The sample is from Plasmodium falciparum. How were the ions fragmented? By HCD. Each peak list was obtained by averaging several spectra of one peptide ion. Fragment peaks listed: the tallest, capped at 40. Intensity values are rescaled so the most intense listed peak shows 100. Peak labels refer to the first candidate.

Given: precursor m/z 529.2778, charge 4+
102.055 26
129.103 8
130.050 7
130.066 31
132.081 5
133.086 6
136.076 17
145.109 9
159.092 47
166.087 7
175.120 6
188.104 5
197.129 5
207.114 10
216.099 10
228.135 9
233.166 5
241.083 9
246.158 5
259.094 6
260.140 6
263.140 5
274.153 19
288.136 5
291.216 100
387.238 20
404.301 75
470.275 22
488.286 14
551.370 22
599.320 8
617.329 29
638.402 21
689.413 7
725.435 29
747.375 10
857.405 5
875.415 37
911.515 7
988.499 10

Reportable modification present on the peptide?
Yep: an iTRAQ 4-plex tag on the N-terminus and an iTRAQ 4-plex tag on K15.

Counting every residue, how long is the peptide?
Its length is 15 residues.

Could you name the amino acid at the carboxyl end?
Lysine, K.

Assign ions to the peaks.
102.055: E immonium; 145.109: intact tag; 159.092: W immonium; 188.104: int(NT-CO); 216.099: int(NT); 228.135: int(LN); 241.083: int(EE-H2O); 246.158: a1; 259.094: int(EE); 260.140: int(TW-CO); 274.153: b1; 288.136: int(TW); 291.216: y1; 387.238: b2; 404.301: y2; 470.275: b3-H2O; 488.286: b3; 551.370: y3; 599.320: b4-H2O; 617.329: b4; 638.402: y4; 725.435: y5; 857.405: b6-H2O; 875.415: b6; 911.515: y6; 988.499: b7

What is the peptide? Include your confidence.
[iTRAQ4plex]-EITEEELNTWSSFLK[iTRAQ4plex] 99%

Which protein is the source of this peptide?
Endoplasmic reticulum-resident calcium binding protein (ERC, Q8IIR7), residues 78 to 92.

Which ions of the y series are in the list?
y1, y2, y3, y4, y5 and y6.